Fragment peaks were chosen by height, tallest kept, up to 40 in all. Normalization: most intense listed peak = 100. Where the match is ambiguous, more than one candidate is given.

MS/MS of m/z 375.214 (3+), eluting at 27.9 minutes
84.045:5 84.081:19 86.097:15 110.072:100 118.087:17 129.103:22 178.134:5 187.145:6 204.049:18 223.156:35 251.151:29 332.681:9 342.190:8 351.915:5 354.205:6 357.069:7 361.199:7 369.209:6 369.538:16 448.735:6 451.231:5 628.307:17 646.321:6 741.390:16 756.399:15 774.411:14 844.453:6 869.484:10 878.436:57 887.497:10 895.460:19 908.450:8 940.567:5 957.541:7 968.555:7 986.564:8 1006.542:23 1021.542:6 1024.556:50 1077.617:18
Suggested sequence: HLQERVDKV [almost certain, 99%]
Modifications: none
Chemical formula: C48H82N16O15
Cleavages seen: 4 of 8
Organism: Homo sapiens
Observed mass: 1122.620 Da
What each peak is:
84.045 5 immonium E-18
84.081 19 immonium K-17
86.097 15 immonium L/I
110.072 100 immonium H
118.087 17 y1
129.103 22 n/a
178.134 5 n/a
187.145 6 n/a
204.049 18 n/a
223.156 35 a2
251.151 29 b2
332.681 9 b5^2
342.190 8 n/a
351.915 5 n/a
354.205 6 n/a
357.069 7 n/a
361.199 7 b3-18
369.209 6 precursor-18^3
369.538 16 precursor-17^3
448.735 6 n/a
451.231 5 n/a
628.307 17 n/a
646.321 6 n/a
741.390 16 n/a
756.399 15 n/a
774.411 14 n/a
844.453 6 n/a
869.484 10 n/a
878.436 57 n/a
887.497 10 n/a
895.460 19 n/a
908.450 8 n/a
940.567 5 n/a
957.541 7 n/a
968.555 7 y8-18
986.564 8 y8
1006.542 23 b8
1021.542 6 n/a
1024.556 50 n/a
1077.617 18 n/a

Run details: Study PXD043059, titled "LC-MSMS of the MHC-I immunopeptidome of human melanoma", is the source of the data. organism=Homo sapiens. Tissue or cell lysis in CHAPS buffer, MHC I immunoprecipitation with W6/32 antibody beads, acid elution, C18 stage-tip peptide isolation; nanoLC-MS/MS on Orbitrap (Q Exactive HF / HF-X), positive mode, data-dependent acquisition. Conditions of this sample: extract: MHC class I immunoprecipitated peptides. Digestion protocol: none (no protease).